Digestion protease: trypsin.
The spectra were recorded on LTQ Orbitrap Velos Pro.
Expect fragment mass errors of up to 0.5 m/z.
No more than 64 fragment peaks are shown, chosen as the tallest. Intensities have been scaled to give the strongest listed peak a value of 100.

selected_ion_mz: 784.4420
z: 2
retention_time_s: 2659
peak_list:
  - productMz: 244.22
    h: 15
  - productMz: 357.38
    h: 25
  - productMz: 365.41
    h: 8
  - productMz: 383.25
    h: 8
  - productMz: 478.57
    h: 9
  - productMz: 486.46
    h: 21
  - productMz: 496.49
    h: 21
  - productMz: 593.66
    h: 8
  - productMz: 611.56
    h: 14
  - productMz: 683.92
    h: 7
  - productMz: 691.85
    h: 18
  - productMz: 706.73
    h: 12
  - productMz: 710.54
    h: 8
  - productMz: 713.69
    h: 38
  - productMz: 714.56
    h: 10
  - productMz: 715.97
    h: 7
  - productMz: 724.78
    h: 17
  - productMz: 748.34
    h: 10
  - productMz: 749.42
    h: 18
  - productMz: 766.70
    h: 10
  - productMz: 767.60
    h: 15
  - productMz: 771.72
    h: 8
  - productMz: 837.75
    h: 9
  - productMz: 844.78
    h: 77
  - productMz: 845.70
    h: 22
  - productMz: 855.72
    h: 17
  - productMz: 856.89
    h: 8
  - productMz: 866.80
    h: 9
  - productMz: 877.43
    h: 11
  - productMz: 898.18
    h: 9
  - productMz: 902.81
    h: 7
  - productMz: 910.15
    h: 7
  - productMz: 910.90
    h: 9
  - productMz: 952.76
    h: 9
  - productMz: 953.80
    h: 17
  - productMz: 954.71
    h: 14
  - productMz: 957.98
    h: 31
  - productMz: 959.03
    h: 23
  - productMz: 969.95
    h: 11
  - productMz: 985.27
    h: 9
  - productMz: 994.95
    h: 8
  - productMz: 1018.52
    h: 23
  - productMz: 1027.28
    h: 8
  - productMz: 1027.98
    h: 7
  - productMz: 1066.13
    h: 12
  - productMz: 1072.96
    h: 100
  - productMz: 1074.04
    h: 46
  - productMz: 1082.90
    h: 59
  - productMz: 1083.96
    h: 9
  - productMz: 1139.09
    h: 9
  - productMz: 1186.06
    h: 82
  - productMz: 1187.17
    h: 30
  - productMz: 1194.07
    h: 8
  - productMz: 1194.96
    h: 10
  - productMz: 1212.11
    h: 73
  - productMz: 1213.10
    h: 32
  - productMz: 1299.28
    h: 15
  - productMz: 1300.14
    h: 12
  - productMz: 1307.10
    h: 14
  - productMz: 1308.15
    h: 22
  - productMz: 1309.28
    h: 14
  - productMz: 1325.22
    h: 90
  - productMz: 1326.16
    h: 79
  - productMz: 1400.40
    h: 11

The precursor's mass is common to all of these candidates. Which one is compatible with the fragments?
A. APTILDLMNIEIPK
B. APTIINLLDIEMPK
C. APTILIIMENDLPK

Final answer: A, APTILDLMNIEIPK. Matched b and y ion counts: 19 for A, 11 for B and 11 for C.

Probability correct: 99%
Explained peaks: y2 244.22, y3 357.38, b4-H2O 365.41, b5-H2O 478.57, y4 486.46, b5 496.49, b6-H2O or y10²⁺ 593.66, b6 611.56, b7-H2O 706.73, y6 713.69, y6 13C 714.56, b7 724.78, y13²⁺ 749.42, b8-H2O 837.75, y7 844.78, y7 13C 845.70, b8 855.72, b8 13C 856.89, b9-NH3 952.76, y8 957.98, y8 13C 959.03, b9 969.95, y9 1072.96, y9 13C 1074.04, b10 1082.90, b10 13C 1083.96, y10 1186.06, y10 13C 1187.17, b11-H2O 1194.07, b11-NH3 1194.96, b11 1212.11, b11 13C 1213.10, b12-H2O 1307.10, b12 1325.22, b12 13C 1326.16